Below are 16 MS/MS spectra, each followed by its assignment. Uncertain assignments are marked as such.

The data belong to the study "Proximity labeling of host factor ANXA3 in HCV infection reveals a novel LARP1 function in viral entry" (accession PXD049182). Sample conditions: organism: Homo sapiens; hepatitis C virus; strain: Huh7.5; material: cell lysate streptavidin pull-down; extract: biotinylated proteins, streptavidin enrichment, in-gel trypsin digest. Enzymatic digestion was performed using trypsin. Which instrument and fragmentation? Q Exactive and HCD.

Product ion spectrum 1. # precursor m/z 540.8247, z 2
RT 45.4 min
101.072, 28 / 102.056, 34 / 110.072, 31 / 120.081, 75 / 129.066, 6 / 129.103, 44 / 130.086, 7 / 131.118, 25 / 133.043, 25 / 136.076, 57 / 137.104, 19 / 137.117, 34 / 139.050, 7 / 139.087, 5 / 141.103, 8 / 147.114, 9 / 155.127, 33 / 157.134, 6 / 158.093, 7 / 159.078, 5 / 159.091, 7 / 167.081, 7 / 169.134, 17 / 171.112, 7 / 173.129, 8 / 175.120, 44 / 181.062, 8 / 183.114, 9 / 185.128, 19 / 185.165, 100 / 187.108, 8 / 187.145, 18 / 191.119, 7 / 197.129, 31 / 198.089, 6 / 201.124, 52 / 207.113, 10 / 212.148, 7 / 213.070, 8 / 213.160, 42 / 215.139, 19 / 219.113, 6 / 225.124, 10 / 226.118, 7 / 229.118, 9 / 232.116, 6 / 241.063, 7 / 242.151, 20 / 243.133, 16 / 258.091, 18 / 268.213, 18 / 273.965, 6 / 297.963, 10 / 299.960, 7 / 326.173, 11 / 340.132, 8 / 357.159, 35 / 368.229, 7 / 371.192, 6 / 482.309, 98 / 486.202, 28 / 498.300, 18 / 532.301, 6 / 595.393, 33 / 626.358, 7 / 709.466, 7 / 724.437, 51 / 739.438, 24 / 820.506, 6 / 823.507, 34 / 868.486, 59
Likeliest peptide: VLELQTELK[Label:13C(6)15N(2)]
Probability correct: 99%
Error: +2.8 ppm
Labelled peaks:
101.07: imm(Q)
102.06: imm(E)
137.12: y1-H2O
155.13: y1
185.17: a2
213.16: b2
268.21: y2
371.19: ELQ internal
498.30: y4
532.30: prec-NH3^2
626.36: y5
739.44: y6
868.49: y7

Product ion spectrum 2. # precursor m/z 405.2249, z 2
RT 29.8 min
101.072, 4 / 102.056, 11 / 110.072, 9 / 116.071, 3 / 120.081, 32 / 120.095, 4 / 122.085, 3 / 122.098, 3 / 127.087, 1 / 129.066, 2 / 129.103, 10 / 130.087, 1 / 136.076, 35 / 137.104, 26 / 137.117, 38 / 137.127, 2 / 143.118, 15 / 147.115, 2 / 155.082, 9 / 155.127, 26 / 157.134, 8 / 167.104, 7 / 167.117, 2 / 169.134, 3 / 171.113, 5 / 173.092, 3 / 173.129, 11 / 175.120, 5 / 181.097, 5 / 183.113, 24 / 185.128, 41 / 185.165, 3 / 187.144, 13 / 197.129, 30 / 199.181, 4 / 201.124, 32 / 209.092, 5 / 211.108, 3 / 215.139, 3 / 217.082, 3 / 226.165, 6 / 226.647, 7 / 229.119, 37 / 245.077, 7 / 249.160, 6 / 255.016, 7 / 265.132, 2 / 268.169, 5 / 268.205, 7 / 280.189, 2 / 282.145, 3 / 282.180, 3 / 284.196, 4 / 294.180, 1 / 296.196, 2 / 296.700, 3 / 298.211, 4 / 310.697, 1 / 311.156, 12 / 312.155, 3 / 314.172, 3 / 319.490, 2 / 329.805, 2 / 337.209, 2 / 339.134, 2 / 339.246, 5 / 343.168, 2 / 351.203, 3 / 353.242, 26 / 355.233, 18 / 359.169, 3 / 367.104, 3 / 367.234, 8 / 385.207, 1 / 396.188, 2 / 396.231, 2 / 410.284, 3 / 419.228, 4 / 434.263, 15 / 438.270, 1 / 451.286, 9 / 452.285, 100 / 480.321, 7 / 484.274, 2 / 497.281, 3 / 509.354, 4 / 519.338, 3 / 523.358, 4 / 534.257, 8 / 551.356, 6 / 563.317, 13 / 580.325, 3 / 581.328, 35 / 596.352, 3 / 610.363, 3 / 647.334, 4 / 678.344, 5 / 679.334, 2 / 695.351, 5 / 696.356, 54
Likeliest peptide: IDEPGLR[Label:13C(6)15N(4)]
Probability correct: 99%
Error: +4.2 ppm
Labelled peaks:
102.06: imm(E)
167.12: y1-H2O
185.13: y1
201.12: a2
211.11: b2-H2O
226.65: y4^2
229.12: b2
298.21: y2
355.23: y3
452.29: y4
563.32: y5-H2O
581.33: y5
678.34: y6-H2O
679.33: y6-NH3
696.36: y6

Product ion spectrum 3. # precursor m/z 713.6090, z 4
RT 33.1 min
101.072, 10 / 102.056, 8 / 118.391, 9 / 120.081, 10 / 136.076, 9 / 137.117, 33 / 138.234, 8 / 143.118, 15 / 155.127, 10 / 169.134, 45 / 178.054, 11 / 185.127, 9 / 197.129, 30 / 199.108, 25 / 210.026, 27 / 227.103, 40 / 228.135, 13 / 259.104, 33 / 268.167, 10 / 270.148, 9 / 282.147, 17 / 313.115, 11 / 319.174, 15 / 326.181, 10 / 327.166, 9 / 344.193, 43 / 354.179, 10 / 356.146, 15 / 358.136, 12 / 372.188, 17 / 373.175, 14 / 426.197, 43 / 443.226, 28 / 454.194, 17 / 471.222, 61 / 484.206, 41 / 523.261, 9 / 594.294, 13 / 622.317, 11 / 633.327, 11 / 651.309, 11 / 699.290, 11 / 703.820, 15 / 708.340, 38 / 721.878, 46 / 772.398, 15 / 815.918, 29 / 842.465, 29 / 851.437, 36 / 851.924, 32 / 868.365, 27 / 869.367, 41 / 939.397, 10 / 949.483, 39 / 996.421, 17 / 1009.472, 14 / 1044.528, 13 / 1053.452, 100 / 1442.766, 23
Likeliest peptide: AGDNIPEEQPVASTPTTVSDGENK[Label:13C(6)15N(2)]K[Label:13C(6)15N(2)]DK[Label:13C(6)15N(2)]
Probability correct: 90%
Error: +4.3 ppm
Labelled peaks:
101.07: a2
102.06: imm(E)
137.12: y1-H2O
155.13: y1
268.17: PVA internal
356.15: PEE internal
358.14: b4
443.23: a5
454.19: b5-NH3
471.22: b5
484.21: PEEQ internal
633.33: y18^3
721.88: y13^2
772.40: y14^2
815.92: y15^2
842.47: y7
851.44: y16^2
949.48: y18^2
1044.53: y9
1442.77: y13

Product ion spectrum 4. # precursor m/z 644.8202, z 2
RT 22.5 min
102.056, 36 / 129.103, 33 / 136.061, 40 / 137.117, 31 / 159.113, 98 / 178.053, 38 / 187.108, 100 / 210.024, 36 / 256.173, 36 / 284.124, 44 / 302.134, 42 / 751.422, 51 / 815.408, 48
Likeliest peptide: VSDATGQM[Oxidation]NLTK[Label:13C(6)15N(2)]
Probability correct: 80%
Labelled peaks:
137.12: y1-H2O
159.11: a2
187.11: b2
256.17: y2
284.12: b3-H2O
302.13: b3
751.42: y7-CH4SO
815.41: y7

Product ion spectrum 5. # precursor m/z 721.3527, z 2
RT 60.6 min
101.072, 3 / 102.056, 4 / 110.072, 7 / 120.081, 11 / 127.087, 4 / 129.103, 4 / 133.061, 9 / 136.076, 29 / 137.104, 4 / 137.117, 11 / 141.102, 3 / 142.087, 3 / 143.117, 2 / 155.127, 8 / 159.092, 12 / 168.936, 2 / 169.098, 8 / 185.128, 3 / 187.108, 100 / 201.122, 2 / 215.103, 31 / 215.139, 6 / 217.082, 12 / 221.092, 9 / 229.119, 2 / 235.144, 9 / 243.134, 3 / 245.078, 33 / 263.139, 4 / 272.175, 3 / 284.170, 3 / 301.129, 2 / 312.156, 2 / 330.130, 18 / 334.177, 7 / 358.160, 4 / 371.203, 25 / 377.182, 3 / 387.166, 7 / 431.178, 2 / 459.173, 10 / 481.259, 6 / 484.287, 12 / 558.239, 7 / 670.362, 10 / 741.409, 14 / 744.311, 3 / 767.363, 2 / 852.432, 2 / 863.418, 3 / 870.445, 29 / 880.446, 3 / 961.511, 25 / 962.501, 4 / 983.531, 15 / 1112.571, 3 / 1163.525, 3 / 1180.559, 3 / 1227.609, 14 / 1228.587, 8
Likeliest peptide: DVDEIEAWISEK[Label:13C(6)15N(2)]
Probability correct: 99%
Error: +3.1 ppm
Labelled peaks:
102.06: imm(E)
137.12: y1-H2O
155.13: y1
159.09: imm(W)
187.11: a2
201.12: IS internal
215.10: b2
215.14: EI-CO internal
217.08: SE internal
243.13: EI internal
245.08: DE internal
284.17: y2
330.13: b3
358.16: DEI internal
371.20: y3
387.17: EAW internal
431.18: a4
459.17: b4
484.29: y4
670.36: y5
741.41: y6
852.43: y7-H2O
870.45: y7
983.53: y8
1112.57: y9
1227.61: y10

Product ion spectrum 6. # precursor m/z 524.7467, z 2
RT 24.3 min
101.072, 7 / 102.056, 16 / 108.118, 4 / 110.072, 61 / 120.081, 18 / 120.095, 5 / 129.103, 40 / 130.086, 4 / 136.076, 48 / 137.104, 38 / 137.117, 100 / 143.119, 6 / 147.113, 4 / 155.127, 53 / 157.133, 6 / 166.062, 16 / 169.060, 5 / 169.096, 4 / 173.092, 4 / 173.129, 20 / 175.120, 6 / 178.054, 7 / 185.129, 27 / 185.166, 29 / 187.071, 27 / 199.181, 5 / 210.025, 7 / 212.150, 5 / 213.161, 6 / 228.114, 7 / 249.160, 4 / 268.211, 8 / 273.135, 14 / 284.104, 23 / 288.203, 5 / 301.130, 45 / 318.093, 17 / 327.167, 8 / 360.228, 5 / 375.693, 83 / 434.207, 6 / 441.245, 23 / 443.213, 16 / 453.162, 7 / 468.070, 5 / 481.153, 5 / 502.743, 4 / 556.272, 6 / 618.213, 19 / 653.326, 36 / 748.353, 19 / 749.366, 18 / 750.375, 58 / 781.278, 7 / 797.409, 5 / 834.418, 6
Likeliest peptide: YHSDDYIK[Label:13C(6)15N(2)]
Probability correct: 99%
Error: +3.4 ppm
Labelled peaks:
110.07: imm(H)
136.08: imm(Y)
137.12: y1-H2O
155.13: y1
268.21: y2
273.14: a2
301.13: b2
318.09: SDD internal
434.21: y7-H2O^2
443.21: y7^2
481.15: SDDY internal
618.21: b5
748.35: y6
781.28: b6

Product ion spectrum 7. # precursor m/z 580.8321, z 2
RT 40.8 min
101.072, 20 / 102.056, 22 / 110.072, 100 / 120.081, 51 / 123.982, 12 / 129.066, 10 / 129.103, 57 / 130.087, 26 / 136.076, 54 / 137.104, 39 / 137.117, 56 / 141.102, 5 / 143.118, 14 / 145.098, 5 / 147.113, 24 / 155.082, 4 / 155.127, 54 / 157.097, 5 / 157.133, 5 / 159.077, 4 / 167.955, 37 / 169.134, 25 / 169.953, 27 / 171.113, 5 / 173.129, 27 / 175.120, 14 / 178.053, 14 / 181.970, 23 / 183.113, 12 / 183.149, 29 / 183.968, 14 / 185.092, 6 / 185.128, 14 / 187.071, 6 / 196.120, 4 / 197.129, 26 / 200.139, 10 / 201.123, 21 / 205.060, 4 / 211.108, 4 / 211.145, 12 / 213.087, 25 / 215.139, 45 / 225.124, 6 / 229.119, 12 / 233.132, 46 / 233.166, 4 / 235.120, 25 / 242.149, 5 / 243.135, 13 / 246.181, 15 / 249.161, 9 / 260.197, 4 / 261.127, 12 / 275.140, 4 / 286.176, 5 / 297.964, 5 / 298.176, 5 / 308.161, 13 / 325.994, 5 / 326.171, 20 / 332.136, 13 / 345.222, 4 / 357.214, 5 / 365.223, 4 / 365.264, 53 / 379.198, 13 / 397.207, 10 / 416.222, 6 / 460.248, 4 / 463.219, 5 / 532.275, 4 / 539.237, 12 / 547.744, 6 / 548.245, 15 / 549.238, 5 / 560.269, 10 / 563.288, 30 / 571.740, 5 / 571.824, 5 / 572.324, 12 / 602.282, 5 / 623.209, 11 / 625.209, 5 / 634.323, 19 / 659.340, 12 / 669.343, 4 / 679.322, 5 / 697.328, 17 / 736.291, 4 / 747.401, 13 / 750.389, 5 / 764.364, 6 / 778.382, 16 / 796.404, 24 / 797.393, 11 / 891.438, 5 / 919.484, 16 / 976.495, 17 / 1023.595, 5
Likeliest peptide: HPDIYAVPIK[Label:13C(6)15N(2)]
Probability correct: 98%
Error: +1.3 ppm
Labelled peaks:
110.07: imm(H)
136.08: imm(Y)
137.12: y1-H2O
155.13: y1
235.12: b2
326.17: PDI internal
332.14: b3-H2O
365.26: y3
463.22: DIYA internal
560.27: PDIYA internal
571.82: prec-H2O^2
572.32: prec-NH3^2
659.34: PDIYAV internal
679.32: b6-H2O
697.33: b6
778.38: b7-H2O
796.40: b7
1023.60: y9

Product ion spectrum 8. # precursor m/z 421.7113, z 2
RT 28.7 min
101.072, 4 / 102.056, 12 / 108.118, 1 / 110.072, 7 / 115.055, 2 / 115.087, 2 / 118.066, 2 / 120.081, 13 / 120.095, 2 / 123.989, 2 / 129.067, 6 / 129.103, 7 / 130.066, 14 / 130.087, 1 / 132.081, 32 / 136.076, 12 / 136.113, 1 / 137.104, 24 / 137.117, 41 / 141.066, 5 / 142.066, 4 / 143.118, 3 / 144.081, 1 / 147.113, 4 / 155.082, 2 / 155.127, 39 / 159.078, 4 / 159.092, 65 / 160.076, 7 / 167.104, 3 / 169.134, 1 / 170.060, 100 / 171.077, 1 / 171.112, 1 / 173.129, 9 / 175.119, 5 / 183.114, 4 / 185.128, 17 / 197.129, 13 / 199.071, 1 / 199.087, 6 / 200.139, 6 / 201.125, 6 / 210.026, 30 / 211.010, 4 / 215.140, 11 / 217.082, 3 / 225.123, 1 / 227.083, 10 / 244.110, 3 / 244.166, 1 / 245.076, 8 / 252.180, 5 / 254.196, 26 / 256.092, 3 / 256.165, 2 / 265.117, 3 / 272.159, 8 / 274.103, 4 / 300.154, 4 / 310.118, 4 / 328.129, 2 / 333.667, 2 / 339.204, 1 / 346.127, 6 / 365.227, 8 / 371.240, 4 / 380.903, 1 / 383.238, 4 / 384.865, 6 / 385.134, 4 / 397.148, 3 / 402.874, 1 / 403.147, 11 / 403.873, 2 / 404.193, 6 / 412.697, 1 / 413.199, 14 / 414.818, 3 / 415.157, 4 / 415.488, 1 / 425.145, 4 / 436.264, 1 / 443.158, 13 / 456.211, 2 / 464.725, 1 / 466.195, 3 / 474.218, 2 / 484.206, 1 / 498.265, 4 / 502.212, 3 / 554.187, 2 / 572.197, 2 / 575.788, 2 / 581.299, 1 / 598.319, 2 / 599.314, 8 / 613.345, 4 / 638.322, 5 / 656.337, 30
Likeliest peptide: WGTDEVK[Label:13C(6)15N(2)]
Probability correct: 99%
Error: +2.3 ppm
Labelled peaks:
102.06: imm(E)
137.12: y1-H2O
155.13: y1
159.09: imm(W)
244.11: b2
254.20: y2
256.09: GTD-H2O internal
274.10: GTD internal
346.13: TDE internal
365.23: y3-H2O
383.24: y3
403.15: GTDE internal
413.20: prec-NH3^2
498.27: y4
581.30: y5-H2O
599.31: y5
638.32: y6-H2O
656.34: y6

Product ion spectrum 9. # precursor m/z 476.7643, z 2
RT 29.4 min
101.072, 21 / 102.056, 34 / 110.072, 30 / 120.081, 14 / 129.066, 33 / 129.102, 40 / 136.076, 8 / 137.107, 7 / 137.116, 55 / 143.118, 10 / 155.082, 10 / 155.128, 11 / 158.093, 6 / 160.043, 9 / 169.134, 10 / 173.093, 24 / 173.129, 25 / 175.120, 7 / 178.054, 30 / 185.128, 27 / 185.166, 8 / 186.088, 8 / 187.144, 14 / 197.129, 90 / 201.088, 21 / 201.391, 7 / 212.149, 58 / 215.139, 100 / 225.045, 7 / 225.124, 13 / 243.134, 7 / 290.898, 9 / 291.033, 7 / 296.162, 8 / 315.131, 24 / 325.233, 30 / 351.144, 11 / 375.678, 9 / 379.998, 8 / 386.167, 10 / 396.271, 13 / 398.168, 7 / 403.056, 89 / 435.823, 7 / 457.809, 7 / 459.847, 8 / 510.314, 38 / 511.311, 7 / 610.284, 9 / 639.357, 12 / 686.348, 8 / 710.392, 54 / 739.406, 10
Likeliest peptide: EIAENALGK[Label:13C(6)15N(2)]
Probability correct: 99%
Error: +2.5 ppm
Labelled peaks:
102.06: a1
137.12: y1-H2O
155.13: y1
212.15: y2
215.14: a2
225.12: b2-H2O
243.13: b2
296.16: b3-H2O
315.13: AEN internal
325.23: y3
386.17: AENA internal
396.27: y4
510.31: y5
610.28: b6-H2O
639.36: y6
710.39: y7

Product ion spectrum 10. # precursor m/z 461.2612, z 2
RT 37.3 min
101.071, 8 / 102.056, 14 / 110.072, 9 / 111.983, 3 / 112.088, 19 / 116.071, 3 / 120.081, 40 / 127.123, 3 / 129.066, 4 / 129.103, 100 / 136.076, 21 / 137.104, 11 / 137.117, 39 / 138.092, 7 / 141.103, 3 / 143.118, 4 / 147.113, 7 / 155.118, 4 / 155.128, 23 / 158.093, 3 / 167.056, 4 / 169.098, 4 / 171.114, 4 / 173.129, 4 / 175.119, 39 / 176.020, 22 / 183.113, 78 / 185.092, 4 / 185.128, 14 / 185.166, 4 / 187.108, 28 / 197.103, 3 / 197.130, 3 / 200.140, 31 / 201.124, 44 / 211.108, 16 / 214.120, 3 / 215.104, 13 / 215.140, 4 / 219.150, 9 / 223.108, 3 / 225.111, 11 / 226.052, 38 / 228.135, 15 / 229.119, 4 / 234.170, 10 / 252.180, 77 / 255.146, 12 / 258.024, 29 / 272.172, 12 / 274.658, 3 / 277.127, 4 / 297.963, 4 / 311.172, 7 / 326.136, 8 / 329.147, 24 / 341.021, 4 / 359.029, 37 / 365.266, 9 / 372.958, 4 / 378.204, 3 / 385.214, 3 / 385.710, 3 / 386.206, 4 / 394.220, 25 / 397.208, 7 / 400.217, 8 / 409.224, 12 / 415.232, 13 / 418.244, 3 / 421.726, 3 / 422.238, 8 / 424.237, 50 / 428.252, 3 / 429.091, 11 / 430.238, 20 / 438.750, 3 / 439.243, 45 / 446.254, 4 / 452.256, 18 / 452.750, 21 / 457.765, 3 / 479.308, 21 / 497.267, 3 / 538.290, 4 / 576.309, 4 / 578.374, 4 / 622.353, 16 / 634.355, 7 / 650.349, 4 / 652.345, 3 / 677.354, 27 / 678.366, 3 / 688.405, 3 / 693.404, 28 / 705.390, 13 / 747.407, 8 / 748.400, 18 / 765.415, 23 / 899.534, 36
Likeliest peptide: EVDVNLPK[Label:13C(6)15N(2)]
Probability correct: 99%
Error: +2.2 ppm
Labelled peaks:
102.06: a1
137.12: y1-H2O
155.13: y1
201.12: a2
211.11: b2-H2O
229.12: b2
234.17: y2-H2O
252.18: y2
326.14: b3-H2O
365.27: y3
452.26: prec-H2O^2
452.75: prec-NH3^2
479.31: y4
578.37: y5
693.40: y6

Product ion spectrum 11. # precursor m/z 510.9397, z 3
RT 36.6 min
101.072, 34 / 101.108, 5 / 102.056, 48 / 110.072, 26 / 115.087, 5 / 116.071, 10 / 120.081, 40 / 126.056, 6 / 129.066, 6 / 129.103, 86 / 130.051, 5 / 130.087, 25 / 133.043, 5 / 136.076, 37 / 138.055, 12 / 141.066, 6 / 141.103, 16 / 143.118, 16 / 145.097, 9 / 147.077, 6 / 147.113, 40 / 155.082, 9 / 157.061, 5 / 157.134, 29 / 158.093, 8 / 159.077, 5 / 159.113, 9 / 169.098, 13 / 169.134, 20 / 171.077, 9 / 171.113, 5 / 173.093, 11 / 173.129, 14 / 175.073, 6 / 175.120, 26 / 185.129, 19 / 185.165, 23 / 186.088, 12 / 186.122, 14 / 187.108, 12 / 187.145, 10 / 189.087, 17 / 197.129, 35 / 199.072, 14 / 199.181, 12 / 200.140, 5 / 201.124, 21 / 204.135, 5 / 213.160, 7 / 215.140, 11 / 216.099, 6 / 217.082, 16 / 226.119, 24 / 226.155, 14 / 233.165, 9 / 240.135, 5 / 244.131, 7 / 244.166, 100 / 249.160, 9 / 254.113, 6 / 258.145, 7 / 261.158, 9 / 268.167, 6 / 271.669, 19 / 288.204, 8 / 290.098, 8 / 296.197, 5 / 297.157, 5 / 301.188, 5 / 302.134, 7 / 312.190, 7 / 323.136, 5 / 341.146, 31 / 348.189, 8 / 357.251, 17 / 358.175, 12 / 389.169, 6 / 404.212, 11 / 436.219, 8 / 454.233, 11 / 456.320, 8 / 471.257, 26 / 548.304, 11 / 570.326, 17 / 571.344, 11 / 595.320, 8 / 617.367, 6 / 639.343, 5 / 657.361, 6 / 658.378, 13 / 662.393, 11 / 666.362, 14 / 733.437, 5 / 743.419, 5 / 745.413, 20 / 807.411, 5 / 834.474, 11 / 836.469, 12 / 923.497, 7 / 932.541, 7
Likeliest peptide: [Carbamidomethyl]-DGKLVSESSDVLPK
Probability correct: 50%
Runners-up: DGK[Carbamidomethyl]LVSESSDVLPK (15%); D[Carbamidomethyl]GKLVSESSDVLPK (10%)
Labelled peaks, taking the likeliest candidate:
101.11: imm(K)
102.06: imm(E)
129.10: y1-H2O
130.09: y1-NH3
147.11: y1
171.08: b3-NH3^2
226.16: y2-H2O
244.17: y2
290.10: SSD internal
302.13: SDV internal
341.15: b3-NH3
357.25: y3
358.18: b3
389.17: SSDV internal
454.23: b4-NH3
456.32: y4
471.26: b4
570.33: b5
571.34: y5
639.34: b6-H2O
657.36: b6
658.38: y6
745.41: y7

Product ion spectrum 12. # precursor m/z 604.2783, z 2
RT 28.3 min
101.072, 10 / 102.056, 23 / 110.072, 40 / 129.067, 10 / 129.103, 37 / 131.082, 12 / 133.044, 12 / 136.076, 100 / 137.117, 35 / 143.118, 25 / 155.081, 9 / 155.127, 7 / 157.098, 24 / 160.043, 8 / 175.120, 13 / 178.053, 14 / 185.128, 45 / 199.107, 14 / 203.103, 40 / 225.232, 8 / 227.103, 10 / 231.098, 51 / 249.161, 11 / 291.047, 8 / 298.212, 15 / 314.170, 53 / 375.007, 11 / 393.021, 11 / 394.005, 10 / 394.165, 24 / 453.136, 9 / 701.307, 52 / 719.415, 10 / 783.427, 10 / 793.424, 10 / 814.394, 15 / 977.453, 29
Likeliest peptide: TEYLSNADER[Label:13C(6)15N(4)]
Probability correct: 99%
Error: +2.3 ppm
Labelled peaks:
102.06: imm(E)
136.08: imm(Y)
185.13: y1
203.10: a2
231.10: b2
314.17: y2
394.17: b3
701.31: y6
814.39: y7
977.45: y8

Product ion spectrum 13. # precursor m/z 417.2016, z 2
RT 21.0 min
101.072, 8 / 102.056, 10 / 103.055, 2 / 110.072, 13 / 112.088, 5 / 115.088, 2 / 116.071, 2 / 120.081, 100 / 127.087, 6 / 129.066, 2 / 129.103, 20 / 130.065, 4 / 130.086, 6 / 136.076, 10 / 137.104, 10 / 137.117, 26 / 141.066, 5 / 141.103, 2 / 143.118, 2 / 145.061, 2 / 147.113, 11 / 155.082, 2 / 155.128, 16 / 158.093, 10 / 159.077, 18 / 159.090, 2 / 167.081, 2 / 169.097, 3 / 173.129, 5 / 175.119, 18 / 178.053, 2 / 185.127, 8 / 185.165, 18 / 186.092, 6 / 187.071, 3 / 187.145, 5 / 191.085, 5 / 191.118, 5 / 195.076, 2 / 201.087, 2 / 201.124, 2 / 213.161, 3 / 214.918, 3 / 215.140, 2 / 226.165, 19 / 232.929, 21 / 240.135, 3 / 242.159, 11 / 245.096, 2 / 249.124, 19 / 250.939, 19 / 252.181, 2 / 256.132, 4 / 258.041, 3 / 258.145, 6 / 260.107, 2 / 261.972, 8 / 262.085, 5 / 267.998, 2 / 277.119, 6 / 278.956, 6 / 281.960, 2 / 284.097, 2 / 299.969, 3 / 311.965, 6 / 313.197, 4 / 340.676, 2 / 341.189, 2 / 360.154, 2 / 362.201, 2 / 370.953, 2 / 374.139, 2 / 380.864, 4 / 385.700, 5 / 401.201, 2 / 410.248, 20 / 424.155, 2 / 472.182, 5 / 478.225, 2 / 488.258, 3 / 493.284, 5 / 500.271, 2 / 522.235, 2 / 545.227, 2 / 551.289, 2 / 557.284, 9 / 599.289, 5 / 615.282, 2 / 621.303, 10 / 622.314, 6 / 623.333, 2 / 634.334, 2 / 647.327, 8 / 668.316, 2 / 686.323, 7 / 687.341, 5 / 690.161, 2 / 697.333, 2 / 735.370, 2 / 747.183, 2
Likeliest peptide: FEM[Oxidation]PASK[Label:13C(6)15N(2)]
Probability correct: 85%
Error: +0.7 ppm
Labelled peaks:
102.06: imm(E)
120.08: imm(F)
137.12: y1-H2O
155.13: y1
242.16: y2
249.12: a2
256.13: PAS internal
277.12: b2
313.20: y3
360.15: b3-CH4SO
374.14: EM[Oxidation]P internal
410.25: y4
424.16: b3
493.28: y5-CH4SO
557.28: y5
615.28: b6-CH4SO
668.32: y6-H2O
686.32: y6

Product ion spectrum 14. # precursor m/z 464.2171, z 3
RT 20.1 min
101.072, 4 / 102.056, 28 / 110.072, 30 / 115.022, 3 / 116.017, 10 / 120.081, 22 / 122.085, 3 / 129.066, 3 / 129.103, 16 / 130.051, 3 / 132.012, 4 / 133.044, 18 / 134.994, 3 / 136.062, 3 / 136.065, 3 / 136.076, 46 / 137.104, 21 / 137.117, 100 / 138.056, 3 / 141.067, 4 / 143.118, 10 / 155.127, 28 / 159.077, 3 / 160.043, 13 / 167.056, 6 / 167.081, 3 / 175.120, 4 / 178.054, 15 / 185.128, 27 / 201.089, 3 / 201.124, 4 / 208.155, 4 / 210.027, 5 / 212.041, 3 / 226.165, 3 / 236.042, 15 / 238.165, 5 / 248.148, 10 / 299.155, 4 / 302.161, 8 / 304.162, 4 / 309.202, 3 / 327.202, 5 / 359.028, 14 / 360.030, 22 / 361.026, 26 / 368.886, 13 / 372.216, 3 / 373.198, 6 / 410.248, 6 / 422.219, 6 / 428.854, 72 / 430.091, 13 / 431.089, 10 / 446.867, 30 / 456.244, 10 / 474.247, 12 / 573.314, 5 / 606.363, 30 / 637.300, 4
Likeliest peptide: AK[Label:13C(6)15N(2)]ADAEC[Carbamidomethyl]YTAM[Oxidation]K[Label:13C(6)15N(2)]
Probability correct: 80%
Labelled peaks:
102.06: imm(E)
133.04: imm(C(cam))
136.08: imm(Y)
137.12: y1-H2O
155.13: y1
208.16: b2
238.17: y2-CH4SO
302.16: y2
309.20: y3-CH4SO
373.20: y3
410.25: y4-CH4SO
474.25: y4
573.31: y5-CH4SO
637.30: y5

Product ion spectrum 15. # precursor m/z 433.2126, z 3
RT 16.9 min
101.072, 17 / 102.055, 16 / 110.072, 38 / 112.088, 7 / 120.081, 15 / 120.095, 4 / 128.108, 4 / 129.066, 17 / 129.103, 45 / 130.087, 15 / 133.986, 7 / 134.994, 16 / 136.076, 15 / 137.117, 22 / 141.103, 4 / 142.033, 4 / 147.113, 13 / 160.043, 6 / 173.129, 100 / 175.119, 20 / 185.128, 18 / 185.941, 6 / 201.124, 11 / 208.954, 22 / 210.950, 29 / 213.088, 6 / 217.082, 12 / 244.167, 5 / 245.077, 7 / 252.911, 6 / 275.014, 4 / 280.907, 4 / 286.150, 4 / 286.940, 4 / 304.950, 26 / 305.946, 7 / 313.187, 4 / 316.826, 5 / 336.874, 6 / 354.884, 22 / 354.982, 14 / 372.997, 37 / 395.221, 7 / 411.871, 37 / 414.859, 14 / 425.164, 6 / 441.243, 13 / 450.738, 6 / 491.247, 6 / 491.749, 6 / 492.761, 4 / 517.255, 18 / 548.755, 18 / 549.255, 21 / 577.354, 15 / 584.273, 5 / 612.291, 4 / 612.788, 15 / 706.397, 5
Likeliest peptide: SLDEM[Oxidation]EK[Label:13C(6)15N(2)]QQR[Label:13C(6)15N(4)]
Probability correct: 90%
Error: +4.7 ppm
Labelled peaks:
101.07: imm(Q)
102.06: imm(E)
173.13: a2
185.13: y1
201.12: b2
313.19: y2
441.24: y3
517.26: y8-CH4SO^2
549.26: y8^2
577.35: y4
706.40: y5

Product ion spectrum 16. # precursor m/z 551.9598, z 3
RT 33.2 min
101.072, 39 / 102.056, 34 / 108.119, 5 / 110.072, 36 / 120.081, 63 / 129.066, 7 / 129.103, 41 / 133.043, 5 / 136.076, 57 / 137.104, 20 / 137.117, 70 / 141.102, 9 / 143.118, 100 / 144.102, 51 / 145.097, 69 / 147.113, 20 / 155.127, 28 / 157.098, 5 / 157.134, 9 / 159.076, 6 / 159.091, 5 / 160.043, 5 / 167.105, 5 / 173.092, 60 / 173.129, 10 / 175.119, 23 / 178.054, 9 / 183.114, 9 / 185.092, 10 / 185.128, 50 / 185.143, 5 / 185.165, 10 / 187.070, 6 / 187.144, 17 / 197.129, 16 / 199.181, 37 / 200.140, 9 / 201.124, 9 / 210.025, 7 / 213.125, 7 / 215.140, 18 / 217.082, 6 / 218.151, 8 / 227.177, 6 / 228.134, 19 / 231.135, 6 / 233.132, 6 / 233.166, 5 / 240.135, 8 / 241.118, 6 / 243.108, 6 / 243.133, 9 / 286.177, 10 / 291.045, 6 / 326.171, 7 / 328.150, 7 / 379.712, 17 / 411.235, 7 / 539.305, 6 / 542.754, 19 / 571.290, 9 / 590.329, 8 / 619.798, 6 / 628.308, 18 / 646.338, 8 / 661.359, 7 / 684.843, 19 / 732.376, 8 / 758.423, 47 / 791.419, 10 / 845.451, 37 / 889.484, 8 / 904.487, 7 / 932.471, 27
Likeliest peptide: TALINSTGEEVAM[Oxidation]R[Label:13C(6)15N(4)]K[Label:13C(6)15N(2)]
Probability correct: 75%
Labelled peaks:
102.06: imm(E)
137.12: y1-H2O
145.10: a2
155.13: y1
173.09: b2
286.18: b3
539.31: y4
571.29: y10^2
619.80: y11-NH3^2
628.31: y11^2
684.84: y12^2
889.48: y8-CH4SO